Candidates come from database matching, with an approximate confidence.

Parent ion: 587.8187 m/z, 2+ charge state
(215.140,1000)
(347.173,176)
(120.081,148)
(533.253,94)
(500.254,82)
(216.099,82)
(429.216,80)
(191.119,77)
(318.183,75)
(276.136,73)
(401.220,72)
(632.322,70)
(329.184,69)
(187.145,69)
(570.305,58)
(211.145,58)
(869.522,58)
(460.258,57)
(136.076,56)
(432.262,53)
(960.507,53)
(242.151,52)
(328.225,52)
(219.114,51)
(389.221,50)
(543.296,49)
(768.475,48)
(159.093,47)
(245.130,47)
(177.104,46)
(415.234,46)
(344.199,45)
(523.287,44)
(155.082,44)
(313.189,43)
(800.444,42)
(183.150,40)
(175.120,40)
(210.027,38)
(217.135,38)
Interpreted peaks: 120.081 -> Imm-F; 159.093 -> Imm-W; 183.150 -> internal LP-CO; 191.119 -> a2; 211.145 -> internal LP; 215.140 -> y2; 216.099 -> internal SQ; 219.114 -> b2; 242.151 -> internal QL; 276.136 -> internal FQ; 328.225 -> y3; 329.184 -> internal SQL; 347.173 -> b3; 533.253 -> b4; 632.322 -> b5; 960.507 -> b8
Peptide: AFQWVSQLPV
ID confidence: confident, 99%
Chemical formula: C57H83N13O14; Mass error: +3.9 ppm; Explained intensity: 63%; Bond coverage: 6 of 9; From protein: Matrix metalloproteinase-28 (MMP28, Q9H239); Residues: 65-74; Taxon: Homo sapiens; Order taken from the database: A1-F2, S6-Q7, P9-V10

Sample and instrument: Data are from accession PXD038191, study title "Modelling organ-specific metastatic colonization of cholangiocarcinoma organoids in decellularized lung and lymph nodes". The sample was taken from Homo sapiens. Conditions of this sample: material: decellularized lung tissue. The protease here was trypsin. The measurements used Orbitrap Fusion Lumos as the mass spectrometer and HCD for fragmentation.